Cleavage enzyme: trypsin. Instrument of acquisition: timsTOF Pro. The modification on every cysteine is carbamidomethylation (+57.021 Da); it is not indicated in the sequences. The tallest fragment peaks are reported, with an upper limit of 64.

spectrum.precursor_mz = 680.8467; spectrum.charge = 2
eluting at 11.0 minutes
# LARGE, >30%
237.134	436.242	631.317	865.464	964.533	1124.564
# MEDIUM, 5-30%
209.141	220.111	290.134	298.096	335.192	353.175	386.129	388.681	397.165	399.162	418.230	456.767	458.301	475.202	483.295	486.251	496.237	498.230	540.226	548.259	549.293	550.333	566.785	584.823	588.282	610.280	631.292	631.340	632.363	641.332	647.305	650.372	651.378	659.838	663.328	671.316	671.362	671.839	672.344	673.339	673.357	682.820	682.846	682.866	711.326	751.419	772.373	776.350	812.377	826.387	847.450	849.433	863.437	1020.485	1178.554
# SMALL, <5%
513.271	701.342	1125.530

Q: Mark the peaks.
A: 335.192 (y3 +STK), 436.242 (y4 +T), 650.372 (y6 +TI), 751.419 (y7 +T), 865.464 (y8 +N), 964.533 (y9 +V), 1124.564 (y10 +C), 631.317 (y11^2 +H), 237.134 (b2 +VH), 397.165 (b3 +C), 496.237 (b4 +V), 610.280 (b5 +N), 711.326 (b6 +T), 812.377 (b7 +T), 418.230 (y4-H2O), 632.363 (y6-H2O), 847.450 (y8-H2O), 548.259 (b10-H2O^2), 209.141 (a2), 671.839 (precursor-H2O^2), 672.344 (precursor-NH3^2), 290.134 (internal TST), 298.096 (internal HC)

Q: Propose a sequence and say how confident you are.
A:
1. VHCVNTTITSTK (99%)

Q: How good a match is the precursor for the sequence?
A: The theoretical m/z is 680.8481, which gives an error of -2.1 ppm.

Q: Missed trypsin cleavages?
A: Zero.

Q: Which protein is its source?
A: Uncharacterized protein (EDS130_LOCUS27097, A0A814YVM8, Adineta ricciae), residues 472 to 483 (other genes whose proteins hold it: 9).

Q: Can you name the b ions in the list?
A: b2, b3, b4, b5, b6 and b7.